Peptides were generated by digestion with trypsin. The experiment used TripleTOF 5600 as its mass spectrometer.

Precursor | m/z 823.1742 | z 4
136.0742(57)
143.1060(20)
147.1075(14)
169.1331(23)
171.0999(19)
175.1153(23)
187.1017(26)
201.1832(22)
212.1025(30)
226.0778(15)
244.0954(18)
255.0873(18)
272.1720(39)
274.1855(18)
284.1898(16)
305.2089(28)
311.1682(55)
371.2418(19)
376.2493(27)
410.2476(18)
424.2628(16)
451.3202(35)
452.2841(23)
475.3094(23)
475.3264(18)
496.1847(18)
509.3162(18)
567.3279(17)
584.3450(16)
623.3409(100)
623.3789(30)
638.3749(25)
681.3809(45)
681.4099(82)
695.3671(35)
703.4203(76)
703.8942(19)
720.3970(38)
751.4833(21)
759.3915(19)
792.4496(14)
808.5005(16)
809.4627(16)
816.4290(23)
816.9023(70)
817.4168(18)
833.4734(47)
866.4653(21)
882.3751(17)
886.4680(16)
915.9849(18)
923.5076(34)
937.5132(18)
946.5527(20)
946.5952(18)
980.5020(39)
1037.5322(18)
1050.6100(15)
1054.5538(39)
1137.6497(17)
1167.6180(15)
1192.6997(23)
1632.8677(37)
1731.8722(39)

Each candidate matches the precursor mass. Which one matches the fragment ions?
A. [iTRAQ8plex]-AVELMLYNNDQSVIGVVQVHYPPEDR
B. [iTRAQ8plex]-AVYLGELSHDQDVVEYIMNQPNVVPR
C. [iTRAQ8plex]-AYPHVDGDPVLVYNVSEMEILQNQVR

Chosen: B ([iTRAQ8plex]-AVYLGELSHDQDVVEYIMNQPNVVPR). Compare the matched b and y ions: 2 for A, 21 for B and 2 for C.

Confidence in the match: high
Fragment annotation:
* 681.4099 = y6
* 816.9023 = b12^2+
* 136.0742 = imm Y
* 1731.8722 = b13
* 272.1720 = y2
* 980.5020 = b15^2+
* 1054.5538 = y9
* 695.3671 = b10^2+
* 923.5076 = y8
* 212.1025 = int(PN)
* 376.2493 = b1
* 638.3749 = b3
* 371.2418 = y3
* 759.3915 = b11^2+
* 475.3264 = b2
* 915.9849 = b14^2+
* 937.5132 = b6
* 1037.5322 = y9-NH3
* 1137.6497 = b8
* 567.3279 = y5-NH3
* 584.3450 = y5
* 808.5005 = b5
* 809.4627 = y7
* 1050.6100 = b7
* 1167.6180 = y10
* 792.4496 = y7-NH3